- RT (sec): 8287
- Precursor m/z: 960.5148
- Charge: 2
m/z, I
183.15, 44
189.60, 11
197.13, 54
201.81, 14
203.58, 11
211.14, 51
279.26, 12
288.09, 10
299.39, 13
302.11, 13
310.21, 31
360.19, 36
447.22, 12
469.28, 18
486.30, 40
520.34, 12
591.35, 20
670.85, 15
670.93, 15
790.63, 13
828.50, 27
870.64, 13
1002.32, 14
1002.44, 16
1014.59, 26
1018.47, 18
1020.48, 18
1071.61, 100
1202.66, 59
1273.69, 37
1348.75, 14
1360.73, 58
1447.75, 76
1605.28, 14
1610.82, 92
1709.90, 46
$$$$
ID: IPVYSSAMGSVTLQPTLR [0.99]
Precursor mass error: -1.9 ppm
Taxon: Chlorobaculum tepidum
Order not fixed by the main ion series: I1-P2, S10-V11, T12-Q14, P15-R18
Peak identities: {"486.30": "y4+", "828.50": "y7+", "1014.59": "y9+", "1071.61": "y10+", "1202.66": "y11+", "1273.69": "y12+", "1360.73": "y13+", "1447.75": "y14+", "1610.82": "y15+", "1709.90": "y16+", "211.14": "b2+", "310.21": "b3+", "469.28": "y4-NH3+", "183.15": "a2+", "197.13": "PV internal", "360.19": "PVY internal", "447.22": "PVYS internal"}

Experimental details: The sample material stems from Chlorobaculum tepidum TLS. Sample details: material: whole cell lysate; time: 20 hours post incubation. The enzyme used for digestion was trypsin. The fragmentation method was HCD.